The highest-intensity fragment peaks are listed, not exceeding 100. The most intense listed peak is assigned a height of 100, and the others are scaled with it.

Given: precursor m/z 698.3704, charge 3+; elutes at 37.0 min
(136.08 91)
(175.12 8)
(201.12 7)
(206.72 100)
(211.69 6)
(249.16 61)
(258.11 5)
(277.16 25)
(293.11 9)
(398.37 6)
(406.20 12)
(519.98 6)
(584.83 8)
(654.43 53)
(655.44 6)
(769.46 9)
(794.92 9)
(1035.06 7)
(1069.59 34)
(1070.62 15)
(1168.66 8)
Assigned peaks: Imm-Y (136.08); a2 (249.16); y6 (654.43); y10 (1069.59); b2 (277.16); b3 (406.20); YE internal (293.11); y7 (769.46); y15 2+ (794.92); y1 (175.12); y11 2+ (584.83); y11 (1168.66); AGE internal (258.11)
Call: LYEVAGEYVGKDDPVAIVR
Assignment confidence: high
PTMs: none
Calculated monoisotopic mass: 2092.0841 Da
Share of listed intensity explained: 68%
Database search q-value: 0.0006
From protein: Fructose-1,6-bisphosphate aldolase/phosphatase (fbp, Q8U359)
Precursor neutral mass: 2092.089 Da
Order taken from the database: L1-Y2, A5-Y8, G10-D12, P14-V18

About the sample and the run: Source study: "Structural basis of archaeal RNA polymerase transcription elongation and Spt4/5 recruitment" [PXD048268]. Sampled organism(s): Pyrococcus furiosus. Digest: trypsin. Acquisition was done on Q Exactive HF.